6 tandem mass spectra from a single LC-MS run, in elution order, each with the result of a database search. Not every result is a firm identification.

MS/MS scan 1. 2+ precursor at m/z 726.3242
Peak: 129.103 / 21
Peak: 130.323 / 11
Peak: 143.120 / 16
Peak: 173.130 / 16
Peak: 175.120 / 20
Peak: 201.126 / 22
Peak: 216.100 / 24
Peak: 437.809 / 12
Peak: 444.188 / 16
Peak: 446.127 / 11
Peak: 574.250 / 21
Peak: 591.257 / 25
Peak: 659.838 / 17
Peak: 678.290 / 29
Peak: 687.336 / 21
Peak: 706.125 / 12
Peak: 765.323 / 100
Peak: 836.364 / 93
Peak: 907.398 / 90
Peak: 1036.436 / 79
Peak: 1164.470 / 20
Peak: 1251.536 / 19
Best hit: LSSQEAASSFGD[Dehydrated]DR (45%) / LSSQEAASSFGDD[Dehydrated]R (45%)
Positional isomers that this scan does not fully resolve.
Taxon: Homo sapiens
Peak annotations for the first candidate: y1 (175.120), y4 (444.188), y5 (591.257), y6 (678.290), y7 (765.323), y8 (836.364), y9 (907.398), y10 (1036.436), y12 (1251.536), b2 (201.126), b7 (687.336), a2 (173.130), internal-SQ (216.100)

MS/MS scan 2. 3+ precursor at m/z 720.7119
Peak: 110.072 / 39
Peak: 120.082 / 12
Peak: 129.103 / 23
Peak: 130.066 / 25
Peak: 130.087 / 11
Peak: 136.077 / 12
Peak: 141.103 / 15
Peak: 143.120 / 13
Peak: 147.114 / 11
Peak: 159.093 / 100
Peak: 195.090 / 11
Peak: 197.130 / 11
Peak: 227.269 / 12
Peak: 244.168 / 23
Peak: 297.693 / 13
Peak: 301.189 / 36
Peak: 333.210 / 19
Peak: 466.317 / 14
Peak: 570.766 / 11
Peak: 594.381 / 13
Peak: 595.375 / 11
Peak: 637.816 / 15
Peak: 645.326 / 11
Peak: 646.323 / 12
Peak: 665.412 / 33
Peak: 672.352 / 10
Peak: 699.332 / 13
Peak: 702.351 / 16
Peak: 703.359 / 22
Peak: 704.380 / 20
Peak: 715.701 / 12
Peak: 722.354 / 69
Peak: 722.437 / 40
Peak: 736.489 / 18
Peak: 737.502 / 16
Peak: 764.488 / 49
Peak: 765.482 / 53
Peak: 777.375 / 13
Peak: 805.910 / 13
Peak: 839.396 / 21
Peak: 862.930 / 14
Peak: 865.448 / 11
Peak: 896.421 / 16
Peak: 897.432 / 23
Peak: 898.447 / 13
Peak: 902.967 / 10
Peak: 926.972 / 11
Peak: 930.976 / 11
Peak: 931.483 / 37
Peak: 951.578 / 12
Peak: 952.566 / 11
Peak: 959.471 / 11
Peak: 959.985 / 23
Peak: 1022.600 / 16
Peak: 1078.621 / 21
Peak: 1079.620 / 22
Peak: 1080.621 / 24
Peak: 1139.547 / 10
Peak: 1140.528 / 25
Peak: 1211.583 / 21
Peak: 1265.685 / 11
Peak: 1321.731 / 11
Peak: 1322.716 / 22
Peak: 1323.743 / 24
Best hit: RIPVQAVWAGWGH[Carbamidomethyl]ASENPK (50%) / RIPVQAVWAGWGHASE[Carbamidomethyl]NPK (20%)
Positional isomers that this scan does not fully resolve.
Peak annotations for the first candidate: y1 (147.114), y2 (244.168), y6 (645.326), y7 (839.396), y8 (896.421), y10 (1139.547), y16(2+) (897.432), b4 (466.317), b5 (594.381), b5(2+) (297.693), b6 (665.412), b6(2+) (333.210), b7 (764.488), b10 (1078.621), b12 (1321.731), y1-18 (129.103), y1-17 (130.087), a7 (736.489), immonium H (110.072), immonium W (159.093), b10+i (1079.620), b10+2i (1080.621)

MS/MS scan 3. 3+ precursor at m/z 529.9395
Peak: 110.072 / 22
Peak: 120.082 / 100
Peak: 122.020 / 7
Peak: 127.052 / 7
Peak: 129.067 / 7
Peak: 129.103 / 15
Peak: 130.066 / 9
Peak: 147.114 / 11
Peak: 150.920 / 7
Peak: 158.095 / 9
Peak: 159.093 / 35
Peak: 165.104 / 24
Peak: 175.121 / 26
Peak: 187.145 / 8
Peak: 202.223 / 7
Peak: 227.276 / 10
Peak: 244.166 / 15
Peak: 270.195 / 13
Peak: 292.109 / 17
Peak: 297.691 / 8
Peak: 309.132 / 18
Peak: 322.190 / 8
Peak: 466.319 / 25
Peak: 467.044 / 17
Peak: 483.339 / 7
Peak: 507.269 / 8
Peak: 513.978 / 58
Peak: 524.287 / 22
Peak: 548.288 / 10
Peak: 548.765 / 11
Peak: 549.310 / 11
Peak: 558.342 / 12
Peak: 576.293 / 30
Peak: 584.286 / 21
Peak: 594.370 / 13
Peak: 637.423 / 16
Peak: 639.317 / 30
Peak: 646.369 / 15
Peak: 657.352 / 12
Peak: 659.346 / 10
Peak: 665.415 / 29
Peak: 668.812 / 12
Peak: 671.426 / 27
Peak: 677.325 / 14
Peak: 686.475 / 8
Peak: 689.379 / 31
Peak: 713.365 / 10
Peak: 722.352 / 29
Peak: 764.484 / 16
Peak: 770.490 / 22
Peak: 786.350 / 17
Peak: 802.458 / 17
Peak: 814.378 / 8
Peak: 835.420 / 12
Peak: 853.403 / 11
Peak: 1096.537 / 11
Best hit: NH[Carbamidomethyl]PGLLLM[Oxidation]DTTFR (40%) / [Carbamidomethyl]-NHPGLLLM[Oxidation]DTTFR (35%)
Positional isomers that this scan does not fully resolve.
Peak annotations for the first candidate: y1 (175.121), y2 (322.190), y4 (524.287), y5 (639.317), y6 (786.350), b2 (309.132), b5 (576.293), b6 (689.379), b7 (802.458), y1-17 (158.095), y6-64 (722.352), b2-17 (292.109), immonium H (110.072), immonium F (120.082)

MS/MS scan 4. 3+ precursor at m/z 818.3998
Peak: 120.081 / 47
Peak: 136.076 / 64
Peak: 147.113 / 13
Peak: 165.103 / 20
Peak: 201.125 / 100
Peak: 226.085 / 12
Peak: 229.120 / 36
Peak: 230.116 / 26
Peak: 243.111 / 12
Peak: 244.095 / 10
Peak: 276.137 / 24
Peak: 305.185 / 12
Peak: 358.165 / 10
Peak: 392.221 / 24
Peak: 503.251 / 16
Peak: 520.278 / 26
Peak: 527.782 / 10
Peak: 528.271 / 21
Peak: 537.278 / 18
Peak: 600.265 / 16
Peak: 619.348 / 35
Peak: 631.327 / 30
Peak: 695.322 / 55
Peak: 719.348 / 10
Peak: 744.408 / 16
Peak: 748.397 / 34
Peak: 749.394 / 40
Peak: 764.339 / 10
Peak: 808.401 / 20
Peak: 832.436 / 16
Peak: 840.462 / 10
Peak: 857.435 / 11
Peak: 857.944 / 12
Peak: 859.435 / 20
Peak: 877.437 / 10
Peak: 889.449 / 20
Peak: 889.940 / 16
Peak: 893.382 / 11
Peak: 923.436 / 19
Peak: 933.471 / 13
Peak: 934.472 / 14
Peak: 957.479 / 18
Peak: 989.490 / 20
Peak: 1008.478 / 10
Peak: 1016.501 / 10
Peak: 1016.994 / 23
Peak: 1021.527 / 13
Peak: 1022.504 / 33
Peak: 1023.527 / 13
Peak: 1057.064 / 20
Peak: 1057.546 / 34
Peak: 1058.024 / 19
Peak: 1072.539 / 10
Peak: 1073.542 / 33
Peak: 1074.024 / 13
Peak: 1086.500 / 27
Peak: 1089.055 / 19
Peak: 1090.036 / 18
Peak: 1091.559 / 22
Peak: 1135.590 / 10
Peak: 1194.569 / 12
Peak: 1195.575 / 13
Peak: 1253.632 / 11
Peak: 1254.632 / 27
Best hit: RFQ[Deamidated]AQSLGTTYIYDIPEM[Oxidation]FR (40%) / RFQAQ[Deamidated]SLGTTYIYDIPEM[Oxidation]FR (40%)
Positional isomers that this scan does not fully resolve.
Peak annotations for the first candidate: y5 (695.322), y6 (808.401), y7 (923.436), y8 (1086.500), b6 (719.348), b7 (832.436), b8 (889.449), b10 (1091.559), b11 (1254.632), y5-64 (631.327), y6-64 (744.408), y7-64 (859.435), y8-64 (1022.504), y9-64 (1135.590), b10-18 (1073.542), b10-18(2+) (537.278), immonium F (120.081), immonium Y (136.076)

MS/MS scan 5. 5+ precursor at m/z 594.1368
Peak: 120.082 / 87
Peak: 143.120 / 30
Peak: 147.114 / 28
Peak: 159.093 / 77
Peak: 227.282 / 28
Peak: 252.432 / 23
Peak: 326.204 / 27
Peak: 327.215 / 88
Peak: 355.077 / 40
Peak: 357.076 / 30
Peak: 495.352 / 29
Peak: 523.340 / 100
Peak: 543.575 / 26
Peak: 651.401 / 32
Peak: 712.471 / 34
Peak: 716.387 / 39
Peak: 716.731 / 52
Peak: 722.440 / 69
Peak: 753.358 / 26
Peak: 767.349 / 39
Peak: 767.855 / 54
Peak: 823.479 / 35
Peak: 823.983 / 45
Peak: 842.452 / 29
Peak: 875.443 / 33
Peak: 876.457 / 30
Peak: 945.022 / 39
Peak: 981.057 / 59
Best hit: [Carbamidomethyl]-RIPVQAVWAGWGHASENPKLPELLLK (35%)
Peak annotations: y1 (147.114), y6 (712.471), y15(2+) (823.479), y17(2+) (945.022), b2 (327.215), b4 (523.340), b5 (651.401), b5(2+) (326.204), b6 (722.440), immonium W (159.093), y15(2+)+i (823.983)

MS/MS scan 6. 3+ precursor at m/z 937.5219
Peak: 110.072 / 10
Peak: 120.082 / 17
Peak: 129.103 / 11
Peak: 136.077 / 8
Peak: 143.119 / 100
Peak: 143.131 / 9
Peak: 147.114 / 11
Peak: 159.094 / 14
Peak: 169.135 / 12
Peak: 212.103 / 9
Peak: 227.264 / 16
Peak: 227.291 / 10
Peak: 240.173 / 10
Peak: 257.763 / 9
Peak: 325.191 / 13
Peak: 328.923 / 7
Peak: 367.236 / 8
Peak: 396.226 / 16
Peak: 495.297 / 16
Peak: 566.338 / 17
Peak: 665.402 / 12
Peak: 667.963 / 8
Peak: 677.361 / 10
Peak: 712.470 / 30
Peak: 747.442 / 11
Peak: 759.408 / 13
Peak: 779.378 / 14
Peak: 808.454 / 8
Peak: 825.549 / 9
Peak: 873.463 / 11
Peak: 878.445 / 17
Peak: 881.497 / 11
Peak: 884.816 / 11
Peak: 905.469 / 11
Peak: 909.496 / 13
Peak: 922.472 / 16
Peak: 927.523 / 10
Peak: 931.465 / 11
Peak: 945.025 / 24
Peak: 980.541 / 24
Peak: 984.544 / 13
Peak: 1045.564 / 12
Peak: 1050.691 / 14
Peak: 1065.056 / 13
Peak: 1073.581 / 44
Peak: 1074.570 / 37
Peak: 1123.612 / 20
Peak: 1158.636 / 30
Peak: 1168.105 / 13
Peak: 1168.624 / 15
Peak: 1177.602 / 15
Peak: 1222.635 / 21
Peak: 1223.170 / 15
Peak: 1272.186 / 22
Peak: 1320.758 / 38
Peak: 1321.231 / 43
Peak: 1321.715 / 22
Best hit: [Carbamidomethyl]-IPVQAVWAGWGHASENPKLPELLLK (60%)
Peak annotations: y1 (147.114), y6 (712.470), y7 (825.549), y9 (1050.691), y17(2+) (945.025), y18(2+) (980.541), y19(2+) (1073.581), y21(2+) (1158.636), y23(2+) (1272.186), b3 (367.236), b4 (495.297), b5 (566.338), b6 (665.402), b11 (1222.635), y1-18 (129.103), y19-17(2+) (1065.056), a1 (143.119), a2 (240.173), internal-NP (212.103), internal-PVQ (325.191), internal-PVQA (396.226), immonium H (110.072), immonium W (159.094)

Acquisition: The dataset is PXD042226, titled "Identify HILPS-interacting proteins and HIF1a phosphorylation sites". Species sampled: Homo sapiens. Experimental condition: material: RNA pull-down eluate; treatment: bait: biotinylated antisense HILPS RNA (control). Protein cleavage by trypsin. Acquisition: HCD on Q Exactive.